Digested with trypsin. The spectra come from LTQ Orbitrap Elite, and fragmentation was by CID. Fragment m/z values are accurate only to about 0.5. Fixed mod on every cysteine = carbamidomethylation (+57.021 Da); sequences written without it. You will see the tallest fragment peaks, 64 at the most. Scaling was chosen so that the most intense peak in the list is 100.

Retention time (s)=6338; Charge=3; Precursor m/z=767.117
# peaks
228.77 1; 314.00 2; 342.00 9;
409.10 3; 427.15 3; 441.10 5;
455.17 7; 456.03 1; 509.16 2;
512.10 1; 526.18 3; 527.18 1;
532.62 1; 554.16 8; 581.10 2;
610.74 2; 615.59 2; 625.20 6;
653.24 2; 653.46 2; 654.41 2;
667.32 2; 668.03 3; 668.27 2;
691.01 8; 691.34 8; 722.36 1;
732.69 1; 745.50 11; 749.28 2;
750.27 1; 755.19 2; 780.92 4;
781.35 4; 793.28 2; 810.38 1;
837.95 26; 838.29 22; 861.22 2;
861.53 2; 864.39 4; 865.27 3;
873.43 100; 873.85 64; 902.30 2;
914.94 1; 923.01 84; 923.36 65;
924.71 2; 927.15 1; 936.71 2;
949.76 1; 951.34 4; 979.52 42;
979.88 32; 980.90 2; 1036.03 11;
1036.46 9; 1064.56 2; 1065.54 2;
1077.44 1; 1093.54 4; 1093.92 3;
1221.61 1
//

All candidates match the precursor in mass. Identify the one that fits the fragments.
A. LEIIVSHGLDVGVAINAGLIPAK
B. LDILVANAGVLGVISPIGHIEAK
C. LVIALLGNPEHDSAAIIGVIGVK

B. Looking at matched b and y ions, we get 4 for A, 22 for B and 4 for C.

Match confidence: 99%
What each peak is:
m/z 873.43: y(18)++
m/z 923.01: y(19)++
m/z 979.52: y(20)++
m/z 837.95: y(17)++
m/z 745.50: y(15)++
m/z 1036.03: y(21)++
m/z 342.00: b(3)+
m/z 691.34: y(21)+++
m/z 554.16: b(5)+
m/z 455.17: b(4)+
m/z 625.20: b(6)+
m/z 780.92: y(16)++
m/z 1093.54: y(22)++
m/z 951.34: y(9)+
m/z 526.18: a(5)+
m/z 427.15: a(4)+
m/z 610.74: y(12)++
m/z 749.28: y(7)-H2O+
m/z 653.24: y(20)+++
m/z 750.27: y(7)-H2O+ isotope
m/z 456.03: b(4)+ isotope